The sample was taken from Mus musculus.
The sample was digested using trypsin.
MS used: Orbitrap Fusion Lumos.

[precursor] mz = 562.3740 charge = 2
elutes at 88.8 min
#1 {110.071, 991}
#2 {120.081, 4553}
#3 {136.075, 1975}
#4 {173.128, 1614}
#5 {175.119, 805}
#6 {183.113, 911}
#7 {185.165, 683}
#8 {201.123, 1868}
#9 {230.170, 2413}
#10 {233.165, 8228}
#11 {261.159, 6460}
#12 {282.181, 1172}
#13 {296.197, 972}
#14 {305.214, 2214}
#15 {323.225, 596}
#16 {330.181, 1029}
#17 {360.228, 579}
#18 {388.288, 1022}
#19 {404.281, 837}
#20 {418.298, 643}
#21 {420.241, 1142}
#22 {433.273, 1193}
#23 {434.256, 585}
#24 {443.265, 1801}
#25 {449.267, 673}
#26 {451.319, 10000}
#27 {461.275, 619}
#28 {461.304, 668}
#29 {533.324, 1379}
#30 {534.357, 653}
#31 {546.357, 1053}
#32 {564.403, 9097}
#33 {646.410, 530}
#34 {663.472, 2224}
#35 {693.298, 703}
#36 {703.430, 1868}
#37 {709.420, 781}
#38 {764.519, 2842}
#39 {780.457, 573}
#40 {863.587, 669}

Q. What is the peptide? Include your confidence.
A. FLVTVIK[TMTpro]
Estimated confidence: secure, 98%

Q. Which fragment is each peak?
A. y1 (451.319), y2 (564.403), a2 (233.165), b2 (261.159), immonium F (120.081), y4 (764.519), y3 (663.472), whole tag (305.214), internal-VT (201.123), b4-H2O (443.265), internal-VT-CO (173.128), internal-VT-H2O (183.113), y5 (863.587), b4 (461.275), b3 (360.228)

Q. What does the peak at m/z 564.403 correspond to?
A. The signal at m/z 564.403 is annotated y2: the last 2 residues (IK), charge 1+.